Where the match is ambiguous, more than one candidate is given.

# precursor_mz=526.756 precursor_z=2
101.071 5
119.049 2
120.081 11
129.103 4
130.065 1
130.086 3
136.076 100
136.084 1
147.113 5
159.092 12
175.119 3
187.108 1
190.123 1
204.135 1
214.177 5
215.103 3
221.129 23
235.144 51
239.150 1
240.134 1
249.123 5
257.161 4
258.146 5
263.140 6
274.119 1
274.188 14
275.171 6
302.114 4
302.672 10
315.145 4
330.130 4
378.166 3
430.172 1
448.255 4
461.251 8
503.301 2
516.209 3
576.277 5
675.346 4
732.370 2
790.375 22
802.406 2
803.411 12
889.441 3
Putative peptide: YVDVDWQK
Confidence: 0.99
Chemical formula: C49H69N11O15
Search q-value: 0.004
Matched peaks: 136.076 is imm. Y | 235.144 is a2 | 790.375 is y6 | 159.092 is imm. W | 461.251 is y3 | 275.171 is y2 | 263.140 is b2 | 258.146 is y2-NH3 | 101.071 is imm. Q | 576.277 is y4 | 147.113 is y1 | 129.103 is y1-H2O | 302.114 is int(DW) | 675.346 is y5 | 257.161 is y2-H2O | 330.130 is int(DVD) | 315.145 is int(WQ) | 516.209 is int(DVDW) | 130.086 is y1-NH3 | 215.103 is int(VD) | 378.166 is b3 | 889.441 is y7 | 274.119 is int(DW-CO) | 187.108 is int(VD-CO) | 430.172 is int(DWQ)

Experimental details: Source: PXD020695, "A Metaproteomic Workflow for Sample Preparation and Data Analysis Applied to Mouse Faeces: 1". Experimental condition: organism: mouse gut metagenome; material: faeces. The proteins had been digested by trypsin. The measurements used Q Exactive HF as the mass spectrometer and HCD for fragmentation.